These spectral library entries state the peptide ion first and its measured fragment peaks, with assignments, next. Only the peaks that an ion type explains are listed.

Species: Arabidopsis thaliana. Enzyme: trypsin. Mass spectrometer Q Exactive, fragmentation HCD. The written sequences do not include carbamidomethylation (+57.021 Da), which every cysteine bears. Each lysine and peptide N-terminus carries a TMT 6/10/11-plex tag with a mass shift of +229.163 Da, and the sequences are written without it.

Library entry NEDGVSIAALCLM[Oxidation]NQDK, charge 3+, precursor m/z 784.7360
(133.041 26) C(cam) immonium
(185.127 16) int. IA
(230.168 25) whole tag
(376.276 90) y1
(491.299 61) y2
(588.280 29) b3
(619.351 50) y3
(645.301 25) b4
(716.374 21) y4-NH3
(733.399 75) y4
(744.376 83) b5
(813.395 72) b6-H2O
(814.388 21) b6-NH3
(816.433 40) y5-CH4SO
(831.406 100) b6
(863.408 18) y5-NH3
(880.431 39) y5
(916.488 19) a7
(926.480 27) b7-H2O
(929.514 39) y6-CH4SO
(944.478 51) b7
(993.511 38) y6
(1015.524 79) b8
(1086.557 96) b9
(1199.641 37) b10
Probability correct: 99%

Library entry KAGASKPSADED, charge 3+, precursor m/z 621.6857
(230.170 87) whole tag
(245.076 30) y2-H2O
(294.216 27) b1 2+
(329.736 23) b2 2+
(358.246 28) b3 2+
(371.156 24) int. PSAD
(393.766 18) b4 2+
(437.282 15) b5 2+
(500.197 12) int. PSADE
(587.428 17) b1
(615.682 100) parent-H2O 3+
(615.910 96) b6 2+
(633.235 83) y6
(707.952 13) b8 2+
(800.979 30) b10 2+
(873.556 13) b5
(990.497 13) y7
(1148.558 11) y9
(1205.591 16) y10
(1276.632 25) y11
Probability correct: 99%

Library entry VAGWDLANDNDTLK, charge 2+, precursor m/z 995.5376
(230.170 100) whole tag
(301.243 33) a1
(329.238 41) b1
(372.280 6) a2
(376.275 60) y1
(400.274 30) b2
(457.297 25) b3
(489.359 17) y2
(590.406 52) y3
(615.381 12) a4
(643.378 15) b4
(705.430 10) y4
(758.403 80) b5
(819.478 38) y5
(871.488 26) b6
(934.516 17) y6
(942.521 24) b7
(986.531 16) parent-H2O 2+
(987.021 38) parent-NH3 2+
(1031.509 6) y7-NH3
(1048.552 25) y7
(1056.564 10) b8
(1119.586 23) y8
(1171.593 28) b9
(1214.669 4) y9-H2O
(1215.650 5) y9-NH3
(1232.661 35) y9
(1285.634 5) b10
(1347.695 11) y10
(1400.678 18) b11
(1590.807 14) y12
(1661.838 5) y13
Probability correct: 99%

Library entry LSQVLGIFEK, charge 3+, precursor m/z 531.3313
(120.081 26) F immonium
(143.118 8) int. LG-CO
(171.113 3) int. LG
(230.170 14) whole tag
(233.164 3) int. IF-CO
(244.158 2) y2-H2O 2+
(249.123 8) int. FE-CO
(261.158 1) int. IF
(270.180 1) int. VLG
(277.118 4) int. FE
(315.258 2) a1
(317.691 1) y3-H2O 2+
(326.696 6) y3 2+
(343.253 7) b1
(376.275 50) y1
(412.273 2) b2-H2O
(430.285 8) b2
(487.307 8) y2-H2O
(505.317 65) y2
(540.334 4) b3-H2O
(558.344 72) b3
(616.363 1) y9-H2O 2+
(629.418 14) a4
(634.375 2) y3-H2O
(652.386 95) y3
(657.412 80) b4
(742.499 3) a5
(765.470 7) y4
(770.496 23) b5
(799.521 2) a6
(810.496 1) b6-NH3
(822.491 37) y5
(827.518 100) b6
(912.606 4) a7
(935.579 4) y6
(940.600 11) b7
Probability correct: 99%

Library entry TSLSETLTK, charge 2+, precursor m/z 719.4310
(230.170 100) whole tag
(303.221 12) a1
(331.217 31) b1
(376.275 49) y1
(418.248 29) b2
(477.323 35) y2
(503.337 13) a3
(531.333 27) b3
(590.405 17) y3
(618.364 21) b4
(691.453 29) y4
(710.424 38) parent-H2O 2+
(747.410 36) b5
(848.459 37) b6
(907.530 49) y6
(933.547 5) a7
(943.533 8) b7-H2O
(961.542 24) b7
(1020.609 21) y7
(1062.588 14) b8
(1063.593 14) b8 isotope
(1107.645 32) y8
Probability correct: 99%